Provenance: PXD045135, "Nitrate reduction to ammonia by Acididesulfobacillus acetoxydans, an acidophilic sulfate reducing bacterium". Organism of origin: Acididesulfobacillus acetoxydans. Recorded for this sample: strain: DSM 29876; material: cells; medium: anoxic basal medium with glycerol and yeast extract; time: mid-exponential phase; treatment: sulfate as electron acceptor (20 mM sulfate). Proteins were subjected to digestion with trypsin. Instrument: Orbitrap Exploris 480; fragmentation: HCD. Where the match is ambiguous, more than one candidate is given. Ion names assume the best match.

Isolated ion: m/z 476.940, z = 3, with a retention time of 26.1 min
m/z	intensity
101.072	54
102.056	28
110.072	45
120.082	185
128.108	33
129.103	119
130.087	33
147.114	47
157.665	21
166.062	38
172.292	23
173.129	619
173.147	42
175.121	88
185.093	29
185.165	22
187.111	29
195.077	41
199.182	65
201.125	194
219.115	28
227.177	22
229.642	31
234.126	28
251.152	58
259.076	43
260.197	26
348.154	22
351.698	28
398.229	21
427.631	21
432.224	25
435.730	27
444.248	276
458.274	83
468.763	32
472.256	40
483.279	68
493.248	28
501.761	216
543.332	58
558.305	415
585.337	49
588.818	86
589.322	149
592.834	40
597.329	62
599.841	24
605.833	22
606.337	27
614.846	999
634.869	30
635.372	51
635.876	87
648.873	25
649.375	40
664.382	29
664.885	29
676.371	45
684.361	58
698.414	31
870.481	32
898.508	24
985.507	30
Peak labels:
173.129	a2
175.121	y1
185.093	internal SP
187.111	internal SV
199.182	internal IL-CO
201.125	b2
227.177	internal IL
435.730	y7-NH3²⁺
444.248	y7²⁺
493.248	y8-NH3²⁺
501.761	y8²⁺
558.305	y9²⁺
597.329	y4-NH3
606.337	y10-NH3²⁺
614.846	y10²⁺
664.382	y11²⁺
664.885	y11²⁺+i
684.361	y5-NH3
First choice: TVILDSVSPWRR (confident)
PTMs: none
Formula: C64H105N19O18
Calculated monoisotopic mass: 1427.7885 Da
Bonds covered: 6 of 11
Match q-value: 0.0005
Species: Acididesulfobacillus acetoxydans
Observed mass: 1427.798 Da
Residues the ladder does not order: S6-R11